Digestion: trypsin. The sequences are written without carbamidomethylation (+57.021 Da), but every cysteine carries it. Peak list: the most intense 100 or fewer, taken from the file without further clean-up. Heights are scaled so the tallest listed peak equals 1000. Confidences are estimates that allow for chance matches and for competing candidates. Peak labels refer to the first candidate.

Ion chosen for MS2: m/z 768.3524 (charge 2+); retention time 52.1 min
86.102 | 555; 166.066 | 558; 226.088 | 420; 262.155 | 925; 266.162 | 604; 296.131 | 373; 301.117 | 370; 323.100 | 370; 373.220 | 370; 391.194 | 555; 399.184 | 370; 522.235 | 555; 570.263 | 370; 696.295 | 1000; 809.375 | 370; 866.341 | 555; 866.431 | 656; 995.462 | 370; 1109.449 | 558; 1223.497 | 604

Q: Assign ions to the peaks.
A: 391.194 y3, 522.235 y4, 696.295 y6, 809.375 y7, 866.431 y8, 995.462 y9, 1109.449 y10, 1223.497 y11, 301.117 int(NEG)

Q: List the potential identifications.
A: IAQNNEGLSSMEDK
Conf.: 0.99

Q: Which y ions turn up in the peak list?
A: y3, y4, y6, y7, y8, y9, y10 and y11.

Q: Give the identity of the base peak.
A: m/z 696.295 = y6; the last 6 residues (SSMEDK), charge 1+.